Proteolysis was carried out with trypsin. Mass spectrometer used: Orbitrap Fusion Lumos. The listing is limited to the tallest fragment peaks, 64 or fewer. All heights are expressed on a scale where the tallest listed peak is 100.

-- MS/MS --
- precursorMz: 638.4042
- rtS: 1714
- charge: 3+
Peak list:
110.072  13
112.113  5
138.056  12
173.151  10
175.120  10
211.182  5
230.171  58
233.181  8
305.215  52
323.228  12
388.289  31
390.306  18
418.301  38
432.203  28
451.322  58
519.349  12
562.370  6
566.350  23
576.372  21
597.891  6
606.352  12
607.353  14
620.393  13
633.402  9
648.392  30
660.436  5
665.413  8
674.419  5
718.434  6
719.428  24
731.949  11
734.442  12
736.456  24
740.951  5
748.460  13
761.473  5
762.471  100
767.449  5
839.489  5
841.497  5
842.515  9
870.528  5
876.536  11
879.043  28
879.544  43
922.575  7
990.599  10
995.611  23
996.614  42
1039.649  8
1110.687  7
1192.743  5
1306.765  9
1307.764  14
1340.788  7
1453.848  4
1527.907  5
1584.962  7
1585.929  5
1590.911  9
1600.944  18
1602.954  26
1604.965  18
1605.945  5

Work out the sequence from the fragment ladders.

Precursor: m/z 638.4042; charge: 3+; neutral mass: 1912.191 Da.

y-ion series, C-terminus onward, starting at 19.018 (water plus a proton):
y1 451.322: +432.304 = K(+304.21)
y2 566.350: +115.028 = D
y3 665.413: +99.063 = V
y4 762.471: +97.058 = P
Subtract the last y ion from the whole peptide (MH+): 1150.73 = residues left unassigned

b ladder (N-terminus first), start = proton (1.007):
b1 418.301: +417.294 = L/I with the terminal +304.21
b2 519.349: +101.048 = T
b3 648.392: +129.043 = E
b4 719.428: +71.036 = A

From b 719.428, y 762.471 and the neutral mass: 432.31 = K(+304.21)

The assignment is [+304.2071]-LTEAK[+304.2071]PVDK[+304.2071], and calculation gives its mass as 1912.181 Da. Caveat: nothing in these steps tells L from I.

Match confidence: 99%
Matched peaks: 305.215 intact tag; 390.306 a1+; 418.301 b1+; 451.322 y1+; 519.349 b2+; 566.350 y2+; 576.372 b5++; 597.891 y5++; 620.393 a3+; 633.402 y6++; 648.392 b3+; 665.413 y3+; 719.428 b4+; 731.949 b8++; 734.442 internal TEAK[+304.2071]; 748.460 y8++; 762.471 y4+